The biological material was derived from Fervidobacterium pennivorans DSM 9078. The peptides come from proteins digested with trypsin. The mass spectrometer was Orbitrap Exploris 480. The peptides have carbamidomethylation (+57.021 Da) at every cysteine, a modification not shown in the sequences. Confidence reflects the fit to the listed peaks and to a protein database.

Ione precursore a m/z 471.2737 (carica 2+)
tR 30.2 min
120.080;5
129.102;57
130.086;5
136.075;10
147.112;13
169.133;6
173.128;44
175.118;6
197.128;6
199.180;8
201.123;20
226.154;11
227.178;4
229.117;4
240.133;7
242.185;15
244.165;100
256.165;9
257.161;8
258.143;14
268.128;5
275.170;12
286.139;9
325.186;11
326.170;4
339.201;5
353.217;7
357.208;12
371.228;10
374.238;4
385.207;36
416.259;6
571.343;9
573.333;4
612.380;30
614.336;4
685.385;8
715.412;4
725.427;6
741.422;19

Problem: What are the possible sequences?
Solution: TVEPVLQR
ID confidence: 98%
Other candidates: nothing close

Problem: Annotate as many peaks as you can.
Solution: {"a2": 173.128, "y5": 612.380, "b2": 201.123, "y6": 741.422, "y1": 175.118, "y3": 416.259, "internal VEP": 326.170}

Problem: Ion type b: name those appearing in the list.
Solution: b2.

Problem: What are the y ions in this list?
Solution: y1, y3, y5 and y6.